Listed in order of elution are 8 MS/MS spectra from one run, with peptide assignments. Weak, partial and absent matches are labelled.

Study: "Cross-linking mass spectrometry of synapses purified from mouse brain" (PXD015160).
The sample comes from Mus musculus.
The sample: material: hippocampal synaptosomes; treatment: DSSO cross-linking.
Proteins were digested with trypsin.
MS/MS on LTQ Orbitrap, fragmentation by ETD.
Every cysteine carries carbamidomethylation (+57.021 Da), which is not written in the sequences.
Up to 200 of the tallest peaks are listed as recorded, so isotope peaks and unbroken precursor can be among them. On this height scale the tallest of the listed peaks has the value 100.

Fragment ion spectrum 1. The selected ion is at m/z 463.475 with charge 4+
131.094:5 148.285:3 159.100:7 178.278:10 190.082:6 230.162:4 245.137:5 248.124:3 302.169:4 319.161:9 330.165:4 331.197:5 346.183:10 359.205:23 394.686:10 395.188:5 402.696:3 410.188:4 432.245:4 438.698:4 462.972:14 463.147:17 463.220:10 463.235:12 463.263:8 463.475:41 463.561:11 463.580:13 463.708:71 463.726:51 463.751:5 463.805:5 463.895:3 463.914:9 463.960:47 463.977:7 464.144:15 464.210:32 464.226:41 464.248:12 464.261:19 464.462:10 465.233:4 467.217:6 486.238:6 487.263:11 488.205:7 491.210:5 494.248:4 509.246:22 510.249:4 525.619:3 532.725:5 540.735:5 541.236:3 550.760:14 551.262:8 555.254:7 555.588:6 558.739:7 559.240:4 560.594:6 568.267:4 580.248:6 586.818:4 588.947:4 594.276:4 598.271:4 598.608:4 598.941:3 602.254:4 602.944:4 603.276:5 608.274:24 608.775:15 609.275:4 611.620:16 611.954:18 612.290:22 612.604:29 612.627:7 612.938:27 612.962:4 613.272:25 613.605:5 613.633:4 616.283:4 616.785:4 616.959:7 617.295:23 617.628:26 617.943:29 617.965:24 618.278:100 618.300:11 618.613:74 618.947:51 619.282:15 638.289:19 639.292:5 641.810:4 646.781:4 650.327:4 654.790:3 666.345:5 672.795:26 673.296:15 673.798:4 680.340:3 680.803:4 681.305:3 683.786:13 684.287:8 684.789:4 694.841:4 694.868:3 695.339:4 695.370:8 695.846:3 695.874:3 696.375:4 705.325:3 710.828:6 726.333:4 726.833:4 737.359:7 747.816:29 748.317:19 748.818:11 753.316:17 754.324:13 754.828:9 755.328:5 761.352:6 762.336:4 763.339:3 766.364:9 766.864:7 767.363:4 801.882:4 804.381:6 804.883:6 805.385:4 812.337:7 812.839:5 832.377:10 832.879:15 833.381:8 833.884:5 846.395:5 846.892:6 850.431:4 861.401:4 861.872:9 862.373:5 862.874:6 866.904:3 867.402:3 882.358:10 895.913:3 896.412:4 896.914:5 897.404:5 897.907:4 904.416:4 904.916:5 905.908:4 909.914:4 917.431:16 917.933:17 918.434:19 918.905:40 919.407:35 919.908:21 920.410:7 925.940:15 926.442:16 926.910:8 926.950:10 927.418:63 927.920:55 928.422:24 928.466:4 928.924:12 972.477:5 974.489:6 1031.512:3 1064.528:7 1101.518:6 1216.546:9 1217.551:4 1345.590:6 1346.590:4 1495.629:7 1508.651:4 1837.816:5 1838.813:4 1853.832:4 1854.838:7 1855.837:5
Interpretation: ALETKLDM[Oxidation]EEEERNK
Match confidence: 0.90
Runners-up: none close
Ion assignments:
  131.094 z1
  245.137 z2
  330.165 z5++
  331.197 c3
  394.686 z6++
  395.188 z6++ M+1
  432.245 c4
  463.475 parent++++
  532.725 z8++
  617.628 parent+++
  617.965 parent+++ M+1
  618.300 parent+++ M+2
  646.781 z10++
  710.828 z11++
  726.333 c12++
  726.833 c12++ M+1
  761.352 z12++
  804.381 c13++
  804.883 c13++ M+1
  805.385 c13++ M+2
  861.401 c14++
  925.940 parent++
  926.442 parent++ M+1
  926.950 parent++ M+2
  1064.528 c9

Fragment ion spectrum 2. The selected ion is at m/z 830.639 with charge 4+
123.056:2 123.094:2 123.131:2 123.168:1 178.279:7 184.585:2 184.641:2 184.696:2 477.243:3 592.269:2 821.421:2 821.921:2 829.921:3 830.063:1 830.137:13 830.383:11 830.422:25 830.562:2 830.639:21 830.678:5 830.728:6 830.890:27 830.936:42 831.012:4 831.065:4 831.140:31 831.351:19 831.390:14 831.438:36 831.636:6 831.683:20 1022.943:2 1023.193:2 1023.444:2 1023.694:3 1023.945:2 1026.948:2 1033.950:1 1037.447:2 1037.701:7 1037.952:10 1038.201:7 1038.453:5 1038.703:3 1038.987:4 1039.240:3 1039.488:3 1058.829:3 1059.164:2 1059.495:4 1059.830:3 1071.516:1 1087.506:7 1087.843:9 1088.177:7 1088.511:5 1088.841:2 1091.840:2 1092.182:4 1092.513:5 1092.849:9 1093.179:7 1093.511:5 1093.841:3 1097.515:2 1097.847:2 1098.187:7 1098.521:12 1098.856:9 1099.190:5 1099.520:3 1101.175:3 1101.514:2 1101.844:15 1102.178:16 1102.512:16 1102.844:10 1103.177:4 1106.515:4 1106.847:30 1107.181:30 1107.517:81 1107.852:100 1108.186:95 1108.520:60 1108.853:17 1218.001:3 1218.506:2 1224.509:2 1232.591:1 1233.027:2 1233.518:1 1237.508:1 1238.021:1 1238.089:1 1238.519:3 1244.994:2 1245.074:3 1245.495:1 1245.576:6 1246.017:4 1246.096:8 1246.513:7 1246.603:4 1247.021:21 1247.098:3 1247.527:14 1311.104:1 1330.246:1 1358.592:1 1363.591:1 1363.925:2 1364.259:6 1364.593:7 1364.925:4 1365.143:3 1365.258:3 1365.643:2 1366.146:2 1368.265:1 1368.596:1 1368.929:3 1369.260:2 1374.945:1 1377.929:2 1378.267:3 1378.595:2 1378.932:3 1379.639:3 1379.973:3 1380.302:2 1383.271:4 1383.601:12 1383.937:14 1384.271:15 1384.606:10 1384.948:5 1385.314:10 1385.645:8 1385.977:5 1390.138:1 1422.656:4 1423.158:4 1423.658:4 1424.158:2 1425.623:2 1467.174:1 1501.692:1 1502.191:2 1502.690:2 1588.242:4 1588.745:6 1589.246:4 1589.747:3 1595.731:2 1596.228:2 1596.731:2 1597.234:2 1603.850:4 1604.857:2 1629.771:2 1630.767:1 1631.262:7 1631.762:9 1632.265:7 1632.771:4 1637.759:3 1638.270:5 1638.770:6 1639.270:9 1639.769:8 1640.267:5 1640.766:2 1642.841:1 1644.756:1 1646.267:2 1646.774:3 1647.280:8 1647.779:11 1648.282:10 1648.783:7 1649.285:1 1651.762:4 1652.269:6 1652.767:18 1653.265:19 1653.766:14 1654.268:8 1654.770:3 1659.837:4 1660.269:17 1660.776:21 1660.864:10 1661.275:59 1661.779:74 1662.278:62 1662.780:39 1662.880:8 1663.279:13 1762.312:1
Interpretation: ERPGSTGEGDLVSLRENDM[Oxidation]KPPDNTDSASTK
Match confidence: 0.60
Runners-up: none close
Ion assignments:
  477.243 z5
  592.269 z6
  830.383 c8-H
  830.639 parent++++
  830.890 parent++++ M+1
  1038.987 c19++
  1039.488 c19++ M+1
  1058.829 z30+++
  1059.164 z30+++ M+1
  1059.495 z30+++ M+2
  1059.830 z30+++ M+3
  1107.181 parent+++
  1107.517 parent+++ M+1
  1107.852 parent+++ M+2
  1108.186 parent+++ M+3
  1245.576 z23++
  1365.143 c25++
  1365.643 c25++ M+1
  1366.146 c25++ M+2
  1422.656 c26++
  1423.158 c26++ M+1
  1423.658 c26++ M+2
  1424.158 c26++ M+3
  1501.692 c28++
  1502.191 c28++ M+1
  1502.690 c28++ M+2
  1595.731 c30++
  1596.228 c30++ M+1
  1596.731 c30++ M+2
  1597.234 c30++ M+3
  1660.269 parent++
  1660.776 parent++ M+1
  1661.275 parent++ M+2
  1661.779 parent++ M+3

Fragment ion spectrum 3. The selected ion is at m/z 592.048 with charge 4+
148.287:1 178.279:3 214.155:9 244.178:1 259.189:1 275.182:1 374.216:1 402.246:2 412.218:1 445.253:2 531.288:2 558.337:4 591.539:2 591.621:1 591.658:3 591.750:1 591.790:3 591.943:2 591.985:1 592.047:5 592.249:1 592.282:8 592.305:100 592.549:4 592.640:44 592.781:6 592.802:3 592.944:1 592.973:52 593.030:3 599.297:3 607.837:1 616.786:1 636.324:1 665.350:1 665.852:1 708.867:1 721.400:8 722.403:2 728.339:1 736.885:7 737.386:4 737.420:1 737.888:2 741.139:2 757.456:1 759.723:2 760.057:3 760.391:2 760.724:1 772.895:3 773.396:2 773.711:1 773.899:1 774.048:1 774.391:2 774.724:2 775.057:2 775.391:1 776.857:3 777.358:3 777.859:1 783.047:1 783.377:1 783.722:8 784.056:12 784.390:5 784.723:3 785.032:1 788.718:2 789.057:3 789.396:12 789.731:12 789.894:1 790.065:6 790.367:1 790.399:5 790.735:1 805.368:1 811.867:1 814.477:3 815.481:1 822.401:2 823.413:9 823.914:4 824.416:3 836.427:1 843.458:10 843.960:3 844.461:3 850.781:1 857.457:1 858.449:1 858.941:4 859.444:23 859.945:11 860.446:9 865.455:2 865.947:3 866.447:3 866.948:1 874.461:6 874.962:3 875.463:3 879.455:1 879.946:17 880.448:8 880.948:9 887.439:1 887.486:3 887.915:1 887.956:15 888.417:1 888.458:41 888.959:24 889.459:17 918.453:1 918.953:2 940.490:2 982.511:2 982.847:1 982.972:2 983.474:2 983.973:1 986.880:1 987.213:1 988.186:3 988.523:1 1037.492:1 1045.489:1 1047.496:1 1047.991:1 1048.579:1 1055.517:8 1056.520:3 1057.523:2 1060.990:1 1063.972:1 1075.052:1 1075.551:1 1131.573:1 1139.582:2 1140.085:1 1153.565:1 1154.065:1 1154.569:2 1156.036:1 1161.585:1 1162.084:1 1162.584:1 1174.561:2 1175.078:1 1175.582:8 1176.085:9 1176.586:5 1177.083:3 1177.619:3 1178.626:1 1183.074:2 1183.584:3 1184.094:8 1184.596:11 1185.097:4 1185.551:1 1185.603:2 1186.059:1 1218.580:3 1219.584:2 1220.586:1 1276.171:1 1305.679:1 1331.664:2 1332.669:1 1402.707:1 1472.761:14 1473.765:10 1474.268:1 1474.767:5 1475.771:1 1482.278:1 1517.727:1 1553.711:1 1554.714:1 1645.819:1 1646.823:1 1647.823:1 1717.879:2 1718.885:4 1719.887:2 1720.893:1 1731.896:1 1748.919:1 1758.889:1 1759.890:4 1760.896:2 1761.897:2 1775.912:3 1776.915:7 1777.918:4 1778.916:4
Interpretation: RVEELLGRPM[Oxidation]DSQWIPHAQS
Match confidence: 0.90
Runners-up: none close
Ion assignments:
  402.246 c3
  531.288 c4
  592.047 parent++++
  607.837 c10++
  636.324 z6
  665.350 c11++
  665.852 c11++ M+1
  708.867 c12++
  757.456 c6
  759.723 c19+++
  760.057 c19+++ M+1
  760.391 c19+++ M+2
  760.724 c19+++ M+3
  789.057 parent+++
  805.368 z14++
  814.477 c7
  815.481 c7 M+1
  822.401 z7
  823.413 z7+H
  824.416 z7+H M+1
  918.453 z16++
  918.953 z16++ M+1
  982.972 z17++
  983.474 z17++ M+1
  983.973 z17++ M+2
  1037.492 z9
  1047.496 z18++
  1047.991 z18++ M+1
  1075.052 c18++
  1075.551 c18++ M+1
  1553.711 z13+H
  1554.714 z13+H M+1

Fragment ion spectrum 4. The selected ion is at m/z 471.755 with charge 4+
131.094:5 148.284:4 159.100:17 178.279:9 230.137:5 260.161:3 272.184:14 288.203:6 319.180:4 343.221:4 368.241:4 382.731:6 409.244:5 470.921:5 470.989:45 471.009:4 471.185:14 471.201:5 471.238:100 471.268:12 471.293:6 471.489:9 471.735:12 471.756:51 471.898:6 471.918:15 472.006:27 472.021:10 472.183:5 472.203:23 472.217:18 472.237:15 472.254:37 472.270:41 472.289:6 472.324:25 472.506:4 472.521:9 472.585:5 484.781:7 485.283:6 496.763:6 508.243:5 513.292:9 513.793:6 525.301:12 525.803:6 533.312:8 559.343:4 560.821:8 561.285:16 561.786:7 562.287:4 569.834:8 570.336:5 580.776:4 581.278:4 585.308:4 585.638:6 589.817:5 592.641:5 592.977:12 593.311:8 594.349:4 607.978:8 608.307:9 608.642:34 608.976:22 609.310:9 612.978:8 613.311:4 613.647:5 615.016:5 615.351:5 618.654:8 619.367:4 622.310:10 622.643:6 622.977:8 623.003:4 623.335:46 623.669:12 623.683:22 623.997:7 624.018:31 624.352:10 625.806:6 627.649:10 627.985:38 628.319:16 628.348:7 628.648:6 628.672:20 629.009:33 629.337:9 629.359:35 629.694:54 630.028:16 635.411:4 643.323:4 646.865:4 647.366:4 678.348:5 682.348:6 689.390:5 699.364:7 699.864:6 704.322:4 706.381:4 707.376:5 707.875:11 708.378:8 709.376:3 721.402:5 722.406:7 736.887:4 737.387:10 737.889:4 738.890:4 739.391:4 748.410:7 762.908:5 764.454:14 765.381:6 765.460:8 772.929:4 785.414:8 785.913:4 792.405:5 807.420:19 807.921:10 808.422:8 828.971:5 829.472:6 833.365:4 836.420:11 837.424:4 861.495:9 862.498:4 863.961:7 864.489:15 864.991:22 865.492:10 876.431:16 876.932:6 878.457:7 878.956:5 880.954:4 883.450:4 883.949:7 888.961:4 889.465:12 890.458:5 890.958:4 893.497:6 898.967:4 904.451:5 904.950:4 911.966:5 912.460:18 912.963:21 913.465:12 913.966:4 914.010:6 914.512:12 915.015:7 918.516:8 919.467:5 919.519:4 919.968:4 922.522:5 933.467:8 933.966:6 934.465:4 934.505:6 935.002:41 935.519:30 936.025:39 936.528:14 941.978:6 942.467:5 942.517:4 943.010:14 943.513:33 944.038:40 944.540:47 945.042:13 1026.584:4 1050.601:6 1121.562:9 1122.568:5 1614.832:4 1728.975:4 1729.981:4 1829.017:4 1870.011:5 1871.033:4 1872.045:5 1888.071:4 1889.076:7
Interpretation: LETM[Oxidation]LGSAREEILHLR
Match confidence: 0.99
Runners-up: none close
Ion assignments:
  159.100 z1
  260.161 c2
  272.184 z2
  288.203 y2
  382.731 z6++
  409.244 z3
  471.756 parent++++
  472.006 parent++++ M+1
  496.763 c9++
  508.243 c4
  525.301 z8++
  525.803 z8++ M+1
  560.821 z9++
  561.285 c10++
  561.786 c10++ M+1
  562.287 c10++ M+2
  585.638 z15+++
  628.672 parent+++
  629.009 parent+++ M+1
  635.411 z5
  678.348 c6
  682.348 c12++
  689.390 z12++
  738.890 c13++
  739.391 c13++ M+1
  762.908 z13++
  764.454 z6
  765.381 c7
  765.460 z6+H
  807.420 c14++
  807.921 c14++ M+1
  808.422 c14++ M+2
  836.420 c8
  837.424 c8 M+1
  863.961 c15++
  893.497 z7
  1050.601 z8+H
  1121.562 c10
  1122.568 c10 M+1

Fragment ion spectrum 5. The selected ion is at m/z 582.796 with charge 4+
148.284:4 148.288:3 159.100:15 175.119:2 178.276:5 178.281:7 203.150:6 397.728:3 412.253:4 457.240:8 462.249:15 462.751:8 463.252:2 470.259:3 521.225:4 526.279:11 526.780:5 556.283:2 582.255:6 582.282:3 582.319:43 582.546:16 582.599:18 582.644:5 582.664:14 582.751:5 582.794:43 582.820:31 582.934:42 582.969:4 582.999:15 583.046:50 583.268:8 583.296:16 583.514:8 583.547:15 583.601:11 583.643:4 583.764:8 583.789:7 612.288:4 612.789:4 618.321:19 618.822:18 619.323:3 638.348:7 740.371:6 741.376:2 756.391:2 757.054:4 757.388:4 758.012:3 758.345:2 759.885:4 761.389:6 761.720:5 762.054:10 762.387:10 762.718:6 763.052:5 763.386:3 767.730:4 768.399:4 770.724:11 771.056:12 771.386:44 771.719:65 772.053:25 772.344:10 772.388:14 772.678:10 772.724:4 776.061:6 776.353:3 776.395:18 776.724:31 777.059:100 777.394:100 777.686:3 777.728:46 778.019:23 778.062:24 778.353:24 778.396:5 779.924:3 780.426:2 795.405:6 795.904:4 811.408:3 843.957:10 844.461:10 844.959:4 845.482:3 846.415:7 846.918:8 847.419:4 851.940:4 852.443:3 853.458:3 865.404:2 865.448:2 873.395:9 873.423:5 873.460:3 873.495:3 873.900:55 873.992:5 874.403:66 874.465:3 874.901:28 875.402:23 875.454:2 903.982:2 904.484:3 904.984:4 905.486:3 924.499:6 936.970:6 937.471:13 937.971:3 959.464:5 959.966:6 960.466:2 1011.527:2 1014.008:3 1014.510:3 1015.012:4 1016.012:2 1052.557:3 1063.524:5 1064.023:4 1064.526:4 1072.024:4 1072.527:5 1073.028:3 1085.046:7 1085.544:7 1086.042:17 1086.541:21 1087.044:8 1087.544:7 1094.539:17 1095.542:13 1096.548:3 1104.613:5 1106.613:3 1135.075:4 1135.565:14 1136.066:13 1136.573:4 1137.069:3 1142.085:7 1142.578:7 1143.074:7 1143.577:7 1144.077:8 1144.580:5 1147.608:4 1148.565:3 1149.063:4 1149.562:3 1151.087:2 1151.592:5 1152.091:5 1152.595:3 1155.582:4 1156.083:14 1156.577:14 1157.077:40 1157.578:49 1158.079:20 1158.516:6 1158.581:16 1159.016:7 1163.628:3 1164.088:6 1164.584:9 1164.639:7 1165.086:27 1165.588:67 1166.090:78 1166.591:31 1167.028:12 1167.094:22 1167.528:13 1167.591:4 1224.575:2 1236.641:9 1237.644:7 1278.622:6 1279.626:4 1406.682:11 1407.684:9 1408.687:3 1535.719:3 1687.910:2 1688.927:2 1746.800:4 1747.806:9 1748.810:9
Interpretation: LGDGPWPAWPSPQEREPRPR
Match confidence: 0.99
Runners-up: none close
Ion assignments:
  159.100 z1
  175.119 y1
  397.728 z6++
  412.253 z3
  457.240 c5
  462.249 z7++
  462.751 z7++ M+1
  463.252 z7++ M+2
  526.279 z8++
  526.780 z8++ M+1
  582.794 parent++++
  618.321 z10++
  618.822 z10++ M+1
  619.323 z10++ M+2
  638.348 z5
  740.371 c7
  741.376 c7 M+1
  776.724 parent+++
  795.405 z13++
  795.904 z13++ M+1
  811.408 c8
  846.415 c15++
  846.918 c15++ M+1
  847.419 c15++ M+2
  924.499 z7+H
  936.970 z15++
  937.471 z15++ M+1
  937.971 z15++ M+2
  959.464 c17++
  959.966 c17++ M+1
  960.466 c17++ M+2
  1014.008 z17++
  1014.510 z17++ M+1
  1015.012 z17++ M+2
  1052.557 z8+H
  1086.042 c19++
  1086.541 c19++ M+1
  1087.044 c19++ M+2
  1087.544 c19++ M+3
  1094.539 c10
  1095.542 c10 M+1
  1096.548 c10 M+2
  1164.584 parent++
  1236.641 z10+H
  1237.644 z10+H M+1
  1278.622 c12
  1279.626 c12 M+1
  1406.682 c13
  1407.684 c13 M+1
  1408.687 c13 M+2
  1535.719 c14

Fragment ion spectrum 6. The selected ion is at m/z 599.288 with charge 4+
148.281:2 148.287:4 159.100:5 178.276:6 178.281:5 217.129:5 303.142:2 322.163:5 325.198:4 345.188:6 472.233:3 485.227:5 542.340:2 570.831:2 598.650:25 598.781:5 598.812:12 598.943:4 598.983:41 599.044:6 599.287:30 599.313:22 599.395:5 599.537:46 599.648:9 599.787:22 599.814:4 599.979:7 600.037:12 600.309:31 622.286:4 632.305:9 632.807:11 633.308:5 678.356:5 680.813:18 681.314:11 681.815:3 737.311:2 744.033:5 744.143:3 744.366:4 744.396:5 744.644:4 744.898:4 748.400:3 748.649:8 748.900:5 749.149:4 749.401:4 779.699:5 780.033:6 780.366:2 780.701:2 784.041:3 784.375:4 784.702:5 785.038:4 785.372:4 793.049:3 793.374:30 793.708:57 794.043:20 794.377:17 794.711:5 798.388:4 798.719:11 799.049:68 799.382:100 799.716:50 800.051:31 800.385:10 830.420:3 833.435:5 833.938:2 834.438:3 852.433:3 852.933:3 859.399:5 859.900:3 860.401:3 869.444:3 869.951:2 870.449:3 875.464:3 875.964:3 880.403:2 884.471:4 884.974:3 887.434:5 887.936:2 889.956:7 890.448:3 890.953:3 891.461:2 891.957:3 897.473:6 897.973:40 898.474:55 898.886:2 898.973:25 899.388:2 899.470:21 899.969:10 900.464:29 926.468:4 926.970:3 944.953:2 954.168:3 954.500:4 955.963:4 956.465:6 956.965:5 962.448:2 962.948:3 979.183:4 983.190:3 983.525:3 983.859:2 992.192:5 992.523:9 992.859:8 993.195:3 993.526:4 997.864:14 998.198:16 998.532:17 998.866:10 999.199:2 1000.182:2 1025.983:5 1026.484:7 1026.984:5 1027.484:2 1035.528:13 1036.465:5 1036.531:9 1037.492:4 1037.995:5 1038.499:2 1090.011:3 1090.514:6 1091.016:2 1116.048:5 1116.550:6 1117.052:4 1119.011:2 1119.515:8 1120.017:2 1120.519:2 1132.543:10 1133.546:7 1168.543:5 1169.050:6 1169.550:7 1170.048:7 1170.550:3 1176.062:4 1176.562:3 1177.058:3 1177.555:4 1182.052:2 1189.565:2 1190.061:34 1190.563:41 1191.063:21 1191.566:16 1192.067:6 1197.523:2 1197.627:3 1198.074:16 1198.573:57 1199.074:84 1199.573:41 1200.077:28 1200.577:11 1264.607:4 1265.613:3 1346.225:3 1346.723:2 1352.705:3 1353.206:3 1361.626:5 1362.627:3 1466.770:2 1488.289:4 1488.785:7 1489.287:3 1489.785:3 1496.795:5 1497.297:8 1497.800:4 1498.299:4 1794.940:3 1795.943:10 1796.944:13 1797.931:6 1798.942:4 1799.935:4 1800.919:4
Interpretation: [Gln->pyro-Glu]-QAQYLGM[Oxidation]PINGPFKPDHYRY
Match confidence: 0.90
Runners-up: none close
Ion assignments:
  322.163 z2
  485.227 z3
  599.287 parent++++
  599.537 parent++++ M+1
  599.787 parent++++ M+2
  600.037 parent++++ M+3
  622.286 z4
  632.305 z10++
  632.807 z10++ M+1
  633.308 z10++ M+2
  737.311 z5
  744.033 c19+++
  744.366 c19+++ M+1
  798.719 parent+++
  887.434 c16++
  887.936 c16++ M+1
  955.963 c17++
  956.465 c17++ M+1
  956.965 c17++ M+2
  1037.492 c18++
  1037.995 c18++ M+1
  1038.499 c18++ M+2
  1132.543 c10
  1133.546 c10 M+1
  1264.607 z10+H
  1265.613 z10+H M+1

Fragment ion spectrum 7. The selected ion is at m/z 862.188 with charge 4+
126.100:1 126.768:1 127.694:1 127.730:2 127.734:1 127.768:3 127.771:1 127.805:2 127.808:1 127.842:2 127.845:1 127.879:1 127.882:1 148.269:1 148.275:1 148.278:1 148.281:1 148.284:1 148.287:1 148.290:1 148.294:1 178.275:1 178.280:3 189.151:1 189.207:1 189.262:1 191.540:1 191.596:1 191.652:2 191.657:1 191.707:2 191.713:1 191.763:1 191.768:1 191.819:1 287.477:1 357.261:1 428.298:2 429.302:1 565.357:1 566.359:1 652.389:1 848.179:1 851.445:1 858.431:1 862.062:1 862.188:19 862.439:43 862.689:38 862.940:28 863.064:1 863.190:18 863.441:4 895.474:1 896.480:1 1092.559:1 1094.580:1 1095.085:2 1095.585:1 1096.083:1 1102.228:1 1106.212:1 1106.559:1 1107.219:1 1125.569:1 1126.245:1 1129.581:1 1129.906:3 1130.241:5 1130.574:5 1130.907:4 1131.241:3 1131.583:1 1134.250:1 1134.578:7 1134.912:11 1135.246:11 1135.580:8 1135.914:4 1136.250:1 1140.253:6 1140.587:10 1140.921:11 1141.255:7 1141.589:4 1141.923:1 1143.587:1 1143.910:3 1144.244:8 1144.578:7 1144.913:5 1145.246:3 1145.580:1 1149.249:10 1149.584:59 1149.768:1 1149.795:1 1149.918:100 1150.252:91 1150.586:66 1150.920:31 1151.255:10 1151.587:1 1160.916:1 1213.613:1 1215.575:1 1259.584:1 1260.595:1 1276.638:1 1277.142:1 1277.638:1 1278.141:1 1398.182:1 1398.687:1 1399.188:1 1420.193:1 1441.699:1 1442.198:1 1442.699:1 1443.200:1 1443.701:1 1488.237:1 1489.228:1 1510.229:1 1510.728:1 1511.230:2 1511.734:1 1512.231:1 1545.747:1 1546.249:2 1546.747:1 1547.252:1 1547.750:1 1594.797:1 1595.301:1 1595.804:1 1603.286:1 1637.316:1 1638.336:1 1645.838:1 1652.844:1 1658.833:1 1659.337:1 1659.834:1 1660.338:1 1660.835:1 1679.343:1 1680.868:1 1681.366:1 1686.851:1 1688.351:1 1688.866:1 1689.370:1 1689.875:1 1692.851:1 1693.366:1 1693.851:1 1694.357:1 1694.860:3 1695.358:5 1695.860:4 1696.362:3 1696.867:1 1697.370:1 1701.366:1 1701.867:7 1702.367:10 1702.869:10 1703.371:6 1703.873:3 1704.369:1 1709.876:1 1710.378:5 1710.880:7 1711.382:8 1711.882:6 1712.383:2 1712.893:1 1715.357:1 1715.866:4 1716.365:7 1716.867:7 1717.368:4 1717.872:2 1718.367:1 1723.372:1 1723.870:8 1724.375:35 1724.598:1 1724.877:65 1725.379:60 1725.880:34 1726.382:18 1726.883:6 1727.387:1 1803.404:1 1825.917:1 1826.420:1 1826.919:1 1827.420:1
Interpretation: ELDFTEEQIHQIRIENPNSLQDQSHALLK
Match confidence: 0.90
Runners-up: none close
Ion assignments:
  357.261 z3
  428.298 z4
  429.302 z4 M+1
  565.357 z5
  566.359 z5 M+1
  652.389 z6
  862.188 parent++++
  862.439 parent++++ M+1
  862.689 parent++++ M+2
  862.940 parent++++ M+3
  895.474 z8
  896.480 z8+H
  1094.580 z19++
  1095.085 z19++ M+1
  1095.585 z19++ M+2
  1096.083 z19++ M+3
  1106.212 c28+++
  1149.249 parent+++
  1259.584 c10
  1260.595 c10 M+1
  1276.638 c21++
  1277.142 c21++ M+1
  1277.638 c21++ M+2
  1278.141 c21++ M+3
  1398.182 c23++
  1398.687 c23++ M+1
  1399.188 c23++ M+2
  1441.699 c24++
  1442.198 c24++ M+1
  1442.699 c24++ M+2
  1443.200 c24++ M+3
  1510.229 c25++
  1510.728 c25++ M+1
  1511.230 c25++ M+2
  1511.734 c25++ M+3
  1545.747 c26++
  1546.249 c26++ M+1
  1546.747 c26++ M+2
  1547.252 c26++ M+3
  1658.833 c28++
  1659.337 c28++ M+1
  1659.834 c28++ M+2
  1660.338 c28++ M+3
  1693.851 y15
  1723.372 parent++

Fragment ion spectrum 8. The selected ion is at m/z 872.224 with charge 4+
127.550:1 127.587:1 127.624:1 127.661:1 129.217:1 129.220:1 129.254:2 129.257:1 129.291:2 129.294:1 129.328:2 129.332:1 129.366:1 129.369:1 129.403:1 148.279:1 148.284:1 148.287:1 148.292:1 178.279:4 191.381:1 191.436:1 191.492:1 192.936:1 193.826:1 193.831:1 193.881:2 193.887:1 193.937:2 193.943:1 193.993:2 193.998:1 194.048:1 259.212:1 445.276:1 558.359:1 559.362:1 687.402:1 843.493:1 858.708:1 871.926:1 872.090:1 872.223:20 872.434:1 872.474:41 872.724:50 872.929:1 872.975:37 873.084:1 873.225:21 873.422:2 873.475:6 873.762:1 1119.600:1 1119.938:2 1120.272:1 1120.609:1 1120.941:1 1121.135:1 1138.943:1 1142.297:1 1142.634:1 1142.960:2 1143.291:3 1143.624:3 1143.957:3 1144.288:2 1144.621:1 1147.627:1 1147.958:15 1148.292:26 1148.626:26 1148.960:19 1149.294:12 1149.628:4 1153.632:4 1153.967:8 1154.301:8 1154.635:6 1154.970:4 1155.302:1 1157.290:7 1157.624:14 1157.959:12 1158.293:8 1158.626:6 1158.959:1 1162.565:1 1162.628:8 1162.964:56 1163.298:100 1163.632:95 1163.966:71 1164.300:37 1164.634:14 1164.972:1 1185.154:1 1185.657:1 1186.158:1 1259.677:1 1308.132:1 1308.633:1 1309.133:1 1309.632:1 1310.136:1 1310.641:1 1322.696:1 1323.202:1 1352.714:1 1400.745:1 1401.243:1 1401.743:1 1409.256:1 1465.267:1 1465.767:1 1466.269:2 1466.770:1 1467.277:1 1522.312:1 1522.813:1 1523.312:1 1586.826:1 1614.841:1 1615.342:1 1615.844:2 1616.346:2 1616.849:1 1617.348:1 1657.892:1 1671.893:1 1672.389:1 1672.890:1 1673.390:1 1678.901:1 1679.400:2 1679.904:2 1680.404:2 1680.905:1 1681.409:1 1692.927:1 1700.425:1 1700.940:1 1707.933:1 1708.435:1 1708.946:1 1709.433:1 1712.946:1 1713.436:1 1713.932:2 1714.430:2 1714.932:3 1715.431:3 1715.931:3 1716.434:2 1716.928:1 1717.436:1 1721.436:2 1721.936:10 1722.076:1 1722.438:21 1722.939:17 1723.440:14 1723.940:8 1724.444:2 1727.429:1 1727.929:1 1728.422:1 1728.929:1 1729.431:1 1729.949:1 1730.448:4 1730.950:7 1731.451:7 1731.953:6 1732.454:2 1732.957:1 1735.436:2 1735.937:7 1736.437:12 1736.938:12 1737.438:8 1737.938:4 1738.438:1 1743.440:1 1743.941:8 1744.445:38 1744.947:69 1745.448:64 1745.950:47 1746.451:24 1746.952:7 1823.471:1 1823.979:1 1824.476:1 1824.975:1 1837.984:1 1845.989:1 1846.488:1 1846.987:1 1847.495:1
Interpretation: KIGELEVGQM[Oxidation]ENISPGQIIDEPIRPVNIPRK
Match confidence: 0.60
Runners-up: none close
Ion assignments:
  259.212 c2
  445.276 c4
  558.359 c5
  559.362 c5 M+1
  687.402 c6
  843.493 c8
  872.223 parent++++
  872.474 parent++++ M+1
  872.724 parent++++ M+2
  872.975 parent++++ M+3
  1119.600 c30+++
  1119.938 c30+++ M+1
  1120.272 c30+++ M+2
  1120.609 c30+++ M+3
  1162.628 parent+++
  1185.154 z21++
  1185.657 z21++ M+1
  1186.158 z21++ M+2
  1322.696 z23++
  1323.202 z23++ M+1
  1400.745 z25++
  1401.243 z25++ M+1
  1401.743 z25++ M+2
  1465.267 z26++
  1465.767 z26++ M+1
  1466.269 z26++ M+2
  1466.770 z26++ M+3
  1614.841 z29++
  1615.342 z29++ M+1
  1615.844 z29++ M+2
  1616.346 z29++ M+3
  1678.901 c30++
  1679.400 c30++ M+1
  1679.904 c30++ M+2
  1680.404 c30++ M+3
  1743.440 parent++